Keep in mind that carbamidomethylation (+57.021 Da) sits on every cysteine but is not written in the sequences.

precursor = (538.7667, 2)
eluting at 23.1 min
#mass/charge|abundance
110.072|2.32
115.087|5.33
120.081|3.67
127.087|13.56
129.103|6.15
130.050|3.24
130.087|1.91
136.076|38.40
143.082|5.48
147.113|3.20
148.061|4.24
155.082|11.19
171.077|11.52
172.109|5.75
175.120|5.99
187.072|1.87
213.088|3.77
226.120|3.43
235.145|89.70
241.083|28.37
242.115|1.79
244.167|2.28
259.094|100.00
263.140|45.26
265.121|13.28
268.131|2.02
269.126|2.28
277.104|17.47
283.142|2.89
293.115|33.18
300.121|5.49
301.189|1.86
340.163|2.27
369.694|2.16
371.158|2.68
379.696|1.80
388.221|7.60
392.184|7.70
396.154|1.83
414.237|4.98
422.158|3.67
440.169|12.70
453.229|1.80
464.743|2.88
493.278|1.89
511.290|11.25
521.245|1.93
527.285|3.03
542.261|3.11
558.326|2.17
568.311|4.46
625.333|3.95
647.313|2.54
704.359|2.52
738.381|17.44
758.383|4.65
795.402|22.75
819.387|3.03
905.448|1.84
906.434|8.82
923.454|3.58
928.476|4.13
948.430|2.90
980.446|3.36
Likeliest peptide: KEDALN[Deamidated]ETR, 40%
Measured neutral mass: 1075.519 Da
Annotated peaks:
ion	m/z
y1+	175.12
b7-H2O++	392.18
y6+	704.36
y7+	819.39
y8+	948.43

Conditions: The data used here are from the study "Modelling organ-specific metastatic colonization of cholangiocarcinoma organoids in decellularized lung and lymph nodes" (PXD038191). Sample organism: Homo sapiens. Enzyme: trypsin. Acquisition details: instrument Orbitrap Fusion Lumos, fragmentation HCD.